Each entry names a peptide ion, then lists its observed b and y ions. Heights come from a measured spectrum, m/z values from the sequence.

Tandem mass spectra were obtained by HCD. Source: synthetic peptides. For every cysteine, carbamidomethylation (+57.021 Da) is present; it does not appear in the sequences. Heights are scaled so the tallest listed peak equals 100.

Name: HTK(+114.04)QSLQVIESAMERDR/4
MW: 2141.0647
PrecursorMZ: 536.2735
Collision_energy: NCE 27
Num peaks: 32
175.1190 7 y1
239.1139 3 b2
305.1588 3 b4^2
348.6748 4 b5^2
369.5135 2 y9^3
402.5363 2 y10^3
405.2169 11 b6^2
432.7032 10 y7^2
445.2225 3 y11^3
446.2470 2 y3
469.2462 15 b7^2
481.2518 2 b3
482.9172 1 y12^3
497.2245 28 y8^2
511.9278 1 y13^3
518.7803 12 b8^2
523.2681 2 b13^3
553.7666 76 y9^2
575.3224 2 b9^2
603.3008 92 y10^2
609.3104 5 b4
635.3267 2 y15^3
667.3301 100 y11^2
669.0092 2 y16^3
683.3597 3 b11^2
696.3423 16 b5
723.8721 9 y12^2
767.3881 6 y13^2
809.4265 8 b6
831.4174 2 y14^2
937.4850 3 b7
1036.5535 1 b8

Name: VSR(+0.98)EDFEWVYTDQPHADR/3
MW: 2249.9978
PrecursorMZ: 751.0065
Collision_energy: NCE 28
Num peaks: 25
175.1190 14 y1
187.1077 17 b2
290.1459 4 y2
298.1510 11 y5^2
344.1928 9 b3
361.1830 13 y3
362.1803 4 y6^2
470.2176 20 y8^2
498.2419 7 y4
551.7493 44 y9^2
595.2947 74 y5
601.2834 19 y10^2
694.3231 26 y11^2
723.3533 30 y6
758.8444 19 y12^2
832.3786 14 y13^2
838.3802 24 y7
864.3734 4 b7
889.8921 24 y14^2
939.4279 54 y8
945.9183 12 b15^2
954.4134 24 y15^2
1102.4912 100 y9
1201.5596 29 y10
1387.6389 10 y11

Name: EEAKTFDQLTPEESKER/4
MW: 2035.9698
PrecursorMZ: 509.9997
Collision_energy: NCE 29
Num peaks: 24
175.1190 3 y1
259.0925 2 b2
260.1479 4 y4^2
292.1470 4 y7^3
304.1616 2 y2
325.8296 3 y8^3
389.1905 3 y6^2
432.2565 1 y3
437.7169 100 y7^2
488.2407 57 y8^2
519.2885 5 y4
544.7828 11 y9^2
569.9565 2 y14^3
582.2826 1 b10^2
593.6355 6 y15^3
608.8120 2 y10^2
648.3311 8 y5
666.3255 3 y11^2
777.3737 7 y6
790.3835 2 y13^2
803.3676 10 b14^2
821.3676 2 b7
874.4265 16 y7
975.4742 2 y8

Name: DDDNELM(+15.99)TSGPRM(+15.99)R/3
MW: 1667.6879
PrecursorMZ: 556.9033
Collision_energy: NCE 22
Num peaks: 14
231.0612 32 b2
316.6685 8 y5^2
346.0881 15 b3
360.1845 6 y6^2
410.7083 18 y7^2
460.1310 8 b4
484.2260 42 y8^2
540.7681 100 y9^2
589.1736 18 b5
605.2894 44 y10^2
662.3109 46 y11^2
702.2577 2 b6
719.8243 80 y12^2
777.3378 3 y13^2

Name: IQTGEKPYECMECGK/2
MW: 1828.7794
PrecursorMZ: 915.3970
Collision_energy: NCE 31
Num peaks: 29
147.1128 5 y1
204.1343 17 y2
242.1499 42 b2
343.1976 12 b3
364.1649 40 y3
400.2191 4 b4
493.2075 14 y4
529.2617 12 b5
587.2223 3 y9^2
624.2480 9 y5
651.2698 8 y10^2
657.3566 6 b6
744.3018 6 y12^2
754.4094 1 b7
784.2786 18 y6
794.8256 28 y13^2
858.8549 8 y14^2
913.3212 10 y7
917.4727 3 b8
1046.5153 4 b9
1076.3845 6 y8
1173.4374 100 y9
1301.5323 17 y10
1337.5864 3 b11
1430.5748 4 y11
1466.6290 6 b12
1487.5963 10 y12
1588.6440 21 y13
1626.6597 1 b13

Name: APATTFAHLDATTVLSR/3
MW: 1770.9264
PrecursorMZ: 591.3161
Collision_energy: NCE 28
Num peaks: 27
169.0972 44 b2
175.1190 4 y1
240.1343 13 b3
262.1510 4 y2
341.1819 6 b4
375.2350 9 y3
399.2007 9 b8^2
455.7427 2 b9^2
474.3035 7 y4
513.2562 9 b10^2
548.7747 4 b11^2
556.8066 19 y10^2
575.3511 13 y5
589.2980 4 b6
592.3251 9 y11^2
665.8593 15 y12^2
676.3988 11 y6
716.3832 30 y13^2
747.4359 13 y7
766.9070 63 y14^2
797.3940 4 b8
802.4255 100 y15^2
850.9520 17 y16^2
862.4629 26 y8
975.5469 15 y9
1112.6058 6 y10
1183.6429 2 y11

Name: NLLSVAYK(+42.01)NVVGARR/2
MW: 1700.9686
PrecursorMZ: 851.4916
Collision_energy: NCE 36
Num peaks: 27
175.1190 39 y1
228.1343 100 b2
331.2201 2 y2
341.2183 46 b3
402.2572 4 y3
428.2504 19 b4
459.2786 10 y4
471.2856 1 y8^2
552.8173 12 y9^2
558.3470 8 y5
588.3358 13 y10^2
598.3559 6 b6
637.8701 9 y11^2
657.4155 5 y6
681.3860 19 y12^2
737.9281 29 y13^2
771.4584 10 y7
794.4701 7 y14^2
931.5247 2 b8
941.5639 7 y8
1104.6272 14 y9
1175.6643 23 y10
1274.7328 9 y11
1300.7260 5 b12
1361.7648 20 y12
1474.8489 7 y13
1527.8641 7 b14

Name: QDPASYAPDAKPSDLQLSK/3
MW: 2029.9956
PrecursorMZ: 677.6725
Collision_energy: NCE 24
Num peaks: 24
147.1128 3 y1
234.1448 2 y2
244.0928 36 b2
347.2289 1 y3
412.1827 1 b4
444.2453 6 y8^2
499.2147 2 b5
508.2928 2 y9^2
543.8113 11 y10^2
588.3715 3 y5
649.8512 37 y12^2
685.3698 39 y13^2
733.3151 3 b7
766.9014 34 y14^2
810.4174 35 y15^2
845.9360 14 y16^2
887.4833 25 y8
894.4623 100 y17^2
942.9523 1 b18^2
945.3948 9 b9
951.9758 6 y18^2
1015.5782 1 y9
1086.6154 1 y10
1298.6951 5 y12

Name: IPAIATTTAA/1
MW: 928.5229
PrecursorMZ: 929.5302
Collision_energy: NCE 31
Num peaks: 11
161.0921 1 y2
211.1441 18 b2
262.1397 4 y3
282.1812 100 b3
395.2653 25 b4
466.3024 30 b5
567.3501 10 b6
668.3978 3 b7
769.4454 1 b8
816.4462 3 y9
840.4825 1 b9